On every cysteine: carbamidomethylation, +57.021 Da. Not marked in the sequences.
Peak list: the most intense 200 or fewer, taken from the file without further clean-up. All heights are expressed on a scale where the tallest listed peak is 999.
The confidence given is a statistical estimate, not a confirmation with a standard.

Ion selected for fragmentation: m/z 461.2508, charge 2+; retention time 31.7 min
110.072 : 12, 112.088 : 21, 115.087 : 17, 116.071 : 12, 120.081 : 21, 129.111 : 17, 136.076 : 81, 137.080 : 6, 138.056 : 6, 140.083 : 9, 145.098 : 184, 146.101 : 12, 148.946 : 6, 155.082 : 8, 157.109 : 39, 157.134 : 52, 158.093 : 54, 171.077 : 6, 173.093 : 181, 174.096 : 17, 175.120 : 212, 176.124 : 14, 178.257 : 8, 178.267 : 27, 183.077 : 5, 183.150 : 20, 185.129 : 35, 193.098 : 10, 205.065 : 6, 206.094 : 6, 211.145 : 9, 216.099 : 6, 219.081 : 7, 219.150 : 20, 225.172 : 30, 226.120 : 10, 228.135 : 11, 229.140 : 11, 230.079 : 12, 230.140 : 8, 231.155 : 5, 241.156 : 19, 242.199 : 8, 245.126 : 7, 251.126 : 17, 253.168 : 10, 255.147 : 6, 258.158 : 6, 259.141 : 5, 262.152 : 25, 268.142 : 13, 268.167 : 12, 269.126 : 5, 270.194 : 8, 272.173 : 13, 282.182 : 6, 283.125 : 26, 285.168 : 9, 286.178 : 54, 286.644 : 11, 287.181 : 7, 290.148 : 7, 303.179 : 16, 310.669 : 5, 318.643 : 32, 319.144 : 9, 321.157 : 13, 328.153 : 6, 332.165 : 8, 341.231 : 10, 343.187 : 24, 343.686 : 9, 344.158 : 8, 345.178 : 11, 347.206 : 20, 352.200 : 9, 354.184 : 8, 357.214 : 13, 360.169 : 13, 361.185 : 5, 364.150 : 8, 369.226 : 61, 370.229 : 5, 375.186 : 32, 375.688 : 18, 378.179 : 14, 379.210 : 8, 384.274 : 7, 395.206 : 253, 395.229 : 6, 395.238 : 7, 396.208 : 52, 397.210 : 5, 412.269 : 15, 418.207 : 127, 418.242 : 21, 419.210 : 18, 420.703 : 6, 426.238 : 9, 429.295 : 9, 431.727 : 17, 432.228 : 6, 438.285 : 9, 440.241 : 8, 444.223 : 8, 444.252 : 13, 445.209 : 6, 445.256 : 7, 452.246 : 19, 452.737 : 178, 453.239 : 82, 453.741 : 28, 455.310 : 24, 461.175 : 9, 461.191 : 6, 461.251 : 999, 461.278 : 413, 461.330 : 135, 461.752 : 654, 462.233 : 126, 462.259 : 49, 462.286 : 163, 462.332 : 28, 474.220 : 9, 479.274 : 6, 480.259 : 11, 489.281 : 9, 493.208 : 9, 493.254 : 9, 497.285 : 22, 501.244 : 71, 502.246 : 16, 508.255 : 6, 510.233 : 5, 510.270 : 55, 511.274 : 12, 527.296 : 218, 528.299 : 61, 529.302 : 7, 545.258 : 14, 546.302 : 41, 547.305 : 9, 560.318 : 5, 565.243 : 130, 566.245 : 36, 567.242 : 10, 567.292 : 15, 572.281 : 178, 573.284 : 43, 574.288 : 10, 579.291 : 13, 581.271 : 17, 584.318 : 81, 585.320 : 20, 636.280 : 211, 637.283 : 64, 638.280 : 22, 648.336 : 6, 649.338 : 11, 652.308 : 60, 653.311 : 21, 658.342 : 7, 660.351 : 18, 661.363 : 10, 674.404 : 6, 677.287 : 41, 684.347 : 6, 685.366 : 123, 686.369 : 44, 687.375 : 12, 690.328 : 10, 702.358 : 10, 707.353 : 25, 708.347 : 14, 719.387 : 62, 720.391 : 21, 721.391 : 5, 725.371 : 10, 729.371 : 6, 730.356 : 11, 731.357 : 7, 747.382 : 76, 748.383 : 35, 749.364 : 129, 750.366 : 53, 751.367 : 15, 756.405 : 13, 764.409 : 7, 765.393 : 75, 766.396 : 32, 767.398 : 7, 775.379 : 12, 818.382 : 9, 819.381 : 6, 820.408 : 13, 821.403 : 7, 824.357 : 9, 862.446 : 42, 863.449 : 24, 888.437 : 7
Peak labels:
175.120 → y1 +R
395.206 → y3 +GY
510.233 → y4 +D
581.271 → y5 +A
652.308 → y6 +A
765.393 → y7 +L
270.194 → b2 +RL
341.231 → b3 +A
412.269 → b4 +A
527.296 → b5 +D
584.318 → b6 +G
747.382 → b7 +Y
157.109 → y1-18
158.093 → y1-17
321.157 → y2-17
378.179 → y3-17
493.208 → y4-17
253.168 → b2-17
395.238 → b4-17
510.270 → b5-17
255.147 → b5-18^2
567.292 → b6-17
729.371 → b7-18
730.356 → b7-17
242.199 → a2
384.274 → a4
719.387 → a7
452.246 → precursor-18^2
452.737 → precursor-17^2
461.251 → precursor^2
112.088 → imm(R-17)
136.076 → imm(Y)
137.080 → imm(Y) M+1
176.124 → y1 M+1
396.208 → y3 M+1
397.210 → y3 M+2
453.239 → precursor-17^2 M+1
453.741 → precursor-17^2 M+2
461.752 → precursor^2 M+1
511.274 → b5-17 M+1
528.299 → b5 M+1
529.302 → b5 M+2
585.320 → b6 M+1
653.311 → y6 M+1
720.391 → a7 M+1
721.391 → a7 M+2
731.357 → b7-17 M+1
748.383 → b7 M+1
766.396 → y7 M+1
767.398 → y7 M+2
Sequences that fit:
1. RLAADGYR | 0.99
Modifications: none; Elemental formula: C39H64N14O12; Monoisotopic mass: 920.4828 Da; Error: +4.6 ppm; Cleavages seen: 7 of 7; Source protein: Probable oxidoreductase protein (RHE_PF00008, Q2JZT4); Protein's organism: Rhizobium etli; Measured neutral mass: 920.487 Da; Order taken from the database: none
Apparently also in the isolation window: TALAM(+15.99)GADR [z=2] - b2 173.093, b3 286.178, y2 290.148, b4 357.214, y3 361.185, y4 418.207, y5 565.243, y6 636.280, y7 749.364

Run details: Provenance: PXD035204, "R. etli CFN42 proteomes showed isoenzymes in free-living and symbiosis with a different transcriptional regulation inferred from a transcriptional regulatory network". The sample was sourced from Rhizobium etli CFN 42. Experimental condition: strain: CFN42; material: bacteroids from root nodules; setting: symbiosis with Phaseolus vulgaris; time: 18 days post-inoculation. The peptides come from proteins digested with trypsin. Tandem mass spectra were obtained on LTQ by means of HCD fragmentation.